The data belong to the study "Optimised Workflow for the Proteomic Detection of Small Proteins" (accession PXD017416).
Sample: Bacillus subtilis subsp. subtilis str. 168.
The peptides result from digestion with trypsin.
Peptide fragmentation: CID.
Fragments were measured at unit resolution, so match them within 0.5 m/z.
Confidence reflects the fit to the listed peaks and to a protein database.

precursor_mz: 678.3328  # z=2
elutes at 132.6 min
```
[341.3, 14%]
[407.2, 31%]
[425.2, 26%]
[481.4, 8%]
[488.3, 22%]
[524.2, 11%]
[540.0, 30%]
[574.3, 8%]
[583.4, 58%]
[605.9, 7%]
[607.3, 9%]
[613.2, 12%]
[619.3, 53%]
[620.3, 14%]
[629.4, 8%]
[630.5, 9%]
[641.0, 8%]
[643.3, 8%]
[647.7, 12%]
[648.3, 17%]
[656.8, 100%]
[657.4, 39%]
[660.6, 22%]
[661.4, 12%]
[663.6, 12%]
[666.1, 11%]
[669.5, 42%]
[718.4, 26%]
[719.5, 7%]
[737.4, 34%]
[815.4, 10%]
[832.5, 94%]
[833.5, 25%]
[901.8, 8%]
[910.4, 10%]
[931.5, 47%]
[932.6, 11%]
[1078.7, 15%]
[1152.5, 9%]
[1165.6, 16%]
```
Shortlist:
- (+43.01)-FSFVNVMFHGK [80%]
Observed mass: 1354.651 Da
Identified fragments: 341.3: y3 | 407.2: b3-H2O | 425.2: b3 | 488.3: y4 | 524.2: b4 | 540.0: y9^2+ | 574.3: y10-H2O^2+ | 583.4: y10^2+ | 619.3: y5 | 669.5: precursor-H2O^2+ | 718.4: y6 | 737.4: b6 | 815.4: y7-NH3 | 832.5: y7 | 833.5: y7 isotope | 931.5: y8 | 932.6: y8 isotope | 1078.7: y9 | 1152.5: b9 | 1165.6: y10